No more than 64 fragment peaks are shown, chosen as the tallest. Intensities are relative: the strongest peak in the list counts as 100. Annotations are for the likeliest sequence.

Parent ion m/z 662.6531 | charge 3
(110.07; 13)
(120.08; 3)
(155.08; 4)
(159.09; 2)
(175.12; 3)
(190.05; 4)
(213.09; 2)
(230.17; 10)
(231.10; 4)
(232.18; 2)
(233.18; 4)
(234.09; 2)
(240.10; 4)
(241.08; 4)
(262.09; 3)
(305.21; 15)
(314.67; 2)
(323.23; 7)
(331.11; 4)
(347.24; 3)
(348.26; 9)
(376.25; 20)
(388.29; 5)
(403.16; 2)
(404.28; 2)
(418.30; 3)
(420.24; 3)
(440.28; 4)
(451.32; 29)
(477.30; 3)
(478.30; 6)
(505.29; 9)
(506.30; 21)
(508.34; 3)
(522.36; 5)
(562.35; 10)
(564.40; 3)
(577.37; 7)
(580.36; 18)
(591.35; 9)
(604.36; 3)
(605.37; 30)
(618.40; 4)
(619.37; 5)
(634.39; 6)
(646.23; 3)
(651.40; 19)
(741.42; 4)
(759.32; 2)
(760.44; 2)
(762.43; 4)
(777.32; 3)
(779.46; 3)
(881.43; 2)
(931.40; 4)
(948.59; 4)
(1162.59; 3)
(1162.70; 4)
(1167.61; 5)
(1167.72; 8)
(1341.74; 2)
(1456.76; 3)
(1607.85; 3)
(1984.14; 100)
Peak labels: 451.32 is y(1) +K[TMTpro], 580.36 is y(2) +E, 651.40 is y(3) +A, 779.46 is y(4) +Q, 262.09 is b(2) +C[Carbamidomethyl]T, 777.32 is b(6), 562.35 is y(2)-H2O, 762.43 is y(4)-NH3, 331.11 is b(3)-H2O, 646.23 is b(5)-H2O, 759.32 is b(6)-H2O, 931.40 is b(8)-H2O, 234.09 is a(2), 403.16 is internal SWE, 159.09 is Imm-W, 305.21 is tag ion
Best match: C[Carbamidomethyl]TSWELATEEQAEK[TMTpro]
Assignment confidence: 90%
Elemental formula: C78[13C]7H133N19[15N]2O31S | Calculated monoisotopic mass: 1984.9373 Da | Matched intensity: 25%

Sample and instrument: Sample: Rattus norvegicus. The proteins underwent trypsin digestion. The instrument was Q Exactive HF.